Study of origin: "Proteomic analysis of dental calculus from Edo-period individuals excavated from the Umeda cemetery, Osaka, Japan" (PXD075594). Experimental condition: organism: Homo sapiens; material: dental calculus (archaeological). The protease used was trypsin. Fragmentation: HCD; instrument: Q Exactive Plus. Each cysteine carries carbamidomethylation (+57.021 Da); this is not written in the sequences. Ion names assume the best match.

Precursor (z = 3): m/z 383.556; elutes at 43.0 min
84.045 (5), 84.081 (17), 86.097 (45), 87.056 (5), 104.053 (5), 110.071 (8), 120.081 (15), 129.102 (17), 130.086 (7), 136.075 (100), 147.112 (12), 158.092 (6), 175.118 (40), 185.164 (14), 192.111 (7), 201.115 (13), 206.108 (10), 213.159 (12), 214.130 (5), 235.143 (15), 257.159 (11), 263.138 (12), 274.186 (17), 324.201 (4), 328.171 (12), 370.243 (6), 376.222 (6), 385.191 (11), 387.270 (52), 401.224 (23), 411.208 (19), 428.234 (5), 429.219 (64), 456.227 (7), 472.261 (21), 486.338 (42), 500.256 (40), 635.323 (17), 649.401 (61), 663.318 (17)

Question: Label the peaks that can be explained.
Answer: y1 +R at 175.118; y2 +V at 274.186; y3 +L at 387.270; y4 +V at 486.338; y5 +Y at 649.401; b2 +RG at 214.130; b3 +N at 328.171; b4 +T at 429.219; b5 +A at 500.256; b6 +Y at 663.318; y1-NH3 at 158.092; y2-NH3 at 257.159; y3-NH3 at 370.243; b4-H2O at 411.208; b4-H2O++ at 206.108; a4 at 401.224; a5 at 472.261; a6 at 635.323; int(VL-CO) at 185.164; int(VL) at 213.159; int(YV-CO) at 235.143; int(YV) at 263.138; int(YVL) at 376.222; L/I immonium at 86.097; N immonium at 87.056; Y immonium at 136.075

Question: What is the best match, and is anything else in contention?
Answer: RGNTAYVLVR
ID confidence: high, 99%

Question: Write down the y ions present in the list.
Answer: y1, y2, y3, y4 and y5.

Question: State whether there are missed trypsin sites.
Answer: 1; cleavage was missed after R1.

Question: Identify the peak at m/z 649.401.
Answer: The peak at m/z 649.401 is assigned to y5, which represents the last 5 residues (YVLVR), charge 1+.